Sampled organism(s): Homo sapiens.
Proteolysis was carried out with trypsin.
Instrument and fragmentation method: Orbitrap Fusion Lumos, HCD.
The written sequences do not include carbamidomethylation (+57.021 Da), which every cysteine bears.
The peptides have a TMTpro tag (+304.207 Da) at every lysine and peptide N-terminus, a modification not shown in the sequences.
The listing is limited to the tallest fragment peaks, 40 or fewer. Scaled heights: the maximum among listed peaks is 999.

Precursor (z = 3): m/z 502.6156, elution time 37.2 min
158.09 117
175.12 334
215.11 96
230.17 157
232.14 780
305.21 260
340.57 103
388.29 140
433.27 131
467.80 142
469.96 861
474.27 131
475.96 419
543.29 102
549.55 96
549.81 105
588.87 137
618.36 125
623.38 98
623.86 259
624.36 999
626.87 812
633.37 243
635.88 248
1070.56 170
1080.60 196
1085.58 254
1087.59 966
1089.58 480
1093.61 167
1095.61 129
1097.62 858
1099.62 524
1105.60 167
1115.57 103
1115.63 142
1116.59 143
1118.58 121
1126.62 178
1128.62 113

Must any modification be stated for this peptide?
Yes, report phosphorylation on S3.

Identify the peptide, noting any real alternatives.
  QKS(+79.97)LEGR, very high, 99%

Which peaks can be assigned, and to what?
y1-17	158.09
y1	175.12
y2-17	215.11
y2	232.14
whole tag	305.21
b1	433.27
b3-98(2+)	467.80
parent-98(3+)	469.96
y4	474.27
y5-98	543.29
b5-98(2+)	588.87
b4-17	1128.62